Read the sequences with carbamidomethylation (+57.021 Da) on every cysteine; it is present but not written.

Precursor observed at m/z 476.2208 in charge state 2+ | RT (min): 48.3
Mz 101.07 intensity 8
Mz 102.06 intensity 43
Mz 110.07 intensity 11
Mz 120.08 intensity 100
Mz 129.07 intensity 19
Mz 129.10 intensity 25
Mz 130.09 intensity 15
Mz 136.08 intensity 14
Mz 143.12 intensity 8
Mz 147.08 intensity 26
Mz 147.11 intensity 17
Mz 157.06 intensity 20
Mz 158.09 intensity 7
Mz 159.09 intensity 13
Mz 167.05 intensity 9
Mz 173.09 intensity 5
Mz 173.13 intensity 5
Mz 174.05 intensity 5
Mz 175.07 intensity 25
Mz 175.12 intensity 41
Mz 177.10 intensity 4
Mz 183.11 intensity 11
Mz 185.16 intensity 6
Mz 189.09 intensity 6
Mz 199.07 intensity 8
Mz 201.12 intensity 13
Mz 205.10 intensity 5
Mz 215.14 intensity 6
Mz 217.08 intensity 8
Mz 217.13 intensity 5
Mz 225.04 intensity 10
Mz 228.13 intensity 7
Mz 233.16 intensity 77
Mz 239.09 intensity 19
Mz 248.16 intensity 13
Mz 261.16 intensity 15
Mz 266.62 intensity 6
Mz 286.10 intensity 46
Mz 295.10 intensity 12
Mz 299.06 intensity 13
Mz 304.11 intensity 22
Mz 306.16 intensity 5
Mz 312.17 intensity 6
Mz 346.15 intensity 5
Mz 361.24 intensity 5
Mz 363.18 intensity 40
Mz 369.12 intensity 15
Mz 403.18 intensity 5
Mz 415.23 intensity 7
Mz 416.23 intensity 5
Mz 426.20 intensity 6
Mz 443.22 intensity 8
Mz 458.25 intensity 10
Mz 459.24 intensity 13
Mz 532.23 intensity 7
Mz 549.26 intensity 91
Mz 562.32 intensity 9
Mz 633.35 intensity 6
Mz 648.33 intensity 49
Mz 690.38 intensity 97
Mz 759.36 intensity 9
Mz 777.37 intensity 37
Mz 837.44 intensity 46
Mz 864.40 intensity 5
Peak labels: y1 at 175.12, y2 at 306.16, y3 at 363.18, y4 at 549.26, y5 at 648.33, y6 at 777.37, y7 at 864.40, b2 at 175.07, b3 at 304.11, b4 at 403.18, y1-NH3 at 158.09, y3-NH3 at 346.15, y4-NH3 at 532.23, y4-NH3^2 at 266.62, y6-H2O at 759.36, b2-H2O at 157.06, b3-H2O at 286.10, a2 at 147.08, immonium E at 102.06, immonium W at 159.09
Putative peptide: SSEVWGMR
Match probability: 0.99
Elemental formula: C40H62N12O13S; Precursor error: -1.0 ppm; Bond coverage: 7 of 7; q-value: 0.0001; Neutral mass: 950.427 Da; Order not fixed by the main ion series: none
Likely also present: IFGASNITK, charge 2, m/z 475.77; its peaks: y1 at 147.11, y2 at 248.16, b2 at 261.16, y3 at 361.24, y5 at 562.32, y6 at 633.35, y7 at 690.38, y8 at 837.44

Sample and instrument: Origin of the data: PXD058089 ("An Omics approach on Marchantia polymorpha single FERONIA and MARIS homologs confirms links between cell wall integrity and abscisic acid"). The sample material stems from Marchantia polymorpha. The sample: run type: fraction series; material: thallus with rhizoids; pooled conditions: Tak-1, Tak-2, Mpfer-1, Mpmri-1; extract: strong cation exchange fractionation; fraction: SCX fraction 8. Digestion: trypsin. Fragmentation: HCD; instrument: Q Exactive Plus.